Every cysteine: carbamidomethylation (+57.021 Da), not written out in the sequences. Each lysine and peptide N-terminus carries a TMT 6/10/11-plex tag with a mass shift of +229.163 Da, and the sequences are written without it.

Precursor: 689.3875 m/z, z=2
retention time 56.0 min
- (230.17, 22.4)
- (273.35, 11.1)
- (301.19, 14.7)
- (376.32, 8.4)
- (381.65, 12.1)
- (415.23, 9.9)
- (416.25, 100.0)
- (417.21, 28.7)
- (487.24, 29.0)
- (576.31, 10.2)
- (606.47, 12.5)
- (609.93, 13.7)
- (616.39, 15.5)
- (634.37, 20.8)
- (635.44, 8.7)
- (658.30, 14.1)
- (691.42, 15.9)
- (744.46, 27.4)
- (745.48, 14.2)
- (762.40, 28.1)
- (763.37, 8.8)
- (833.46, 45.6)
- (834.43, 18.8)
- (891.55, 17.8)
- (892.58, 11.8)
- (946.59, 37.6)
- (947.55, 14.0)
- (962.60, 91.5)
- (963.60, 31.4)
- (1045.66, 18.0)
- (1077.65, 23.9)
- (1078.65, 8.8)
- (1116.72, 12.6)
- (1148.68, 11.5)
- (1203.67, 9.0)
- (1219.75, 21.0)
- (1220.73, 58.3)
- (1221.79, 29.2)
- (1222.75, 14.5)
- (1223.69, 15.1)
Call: ADAFGAALVASR
Assignment confidence: confident
Modifications: only the fixed ones | Monoisotopic mass: 1376.7615 Da | Precursor error: -0.8 ppm | Share of listed intensity explained: 75% | Precursor neutral mass: 1376.760 Da | Order taken from the database: none
Labelled peaks:
ion	m/z
b2	416.25
y10	962.60
b7	833.46
b8	946.59
y10 isotope	963.60
b3	487.24
b2 isotope	417.21
b6	762.40
y8	744.46
y11	1077.65
b4	634.37
b7 isotope	834.43
b9	1045.66
y9	891.55
b5	691.42
y6 or b4-H2O	616.39
b1	301.19
y8 isotope	745.48
b8 isotope	947.55
b10	1116.72
a4	606.47
y9 isotope	892.58
a1	273.35
y4-NH3	415.23
b11	1203.67
y11 isotope	1078.65
b6 isotope	763.37
b4 isotope	635.44

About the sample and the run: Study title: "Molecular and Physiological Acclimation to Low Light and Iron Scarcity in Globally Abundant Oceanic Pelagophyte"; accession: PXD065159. The sample material stems from Pelagomonas calceolata. Sample conditions: strain: CCMP1756; material: cells; medium: Aquil synthetic seawater; mixed conditions: iron replete, deplete and resupply at high and low light, day and night, plus pooled reference; fraction: 4. enzyme=trypsin. Fragmentation was carried out by CID, with LTQ Orbitrap Velos as the instrument. Low-resolution MS/MS; allow 0.5 m/z on fragment masses.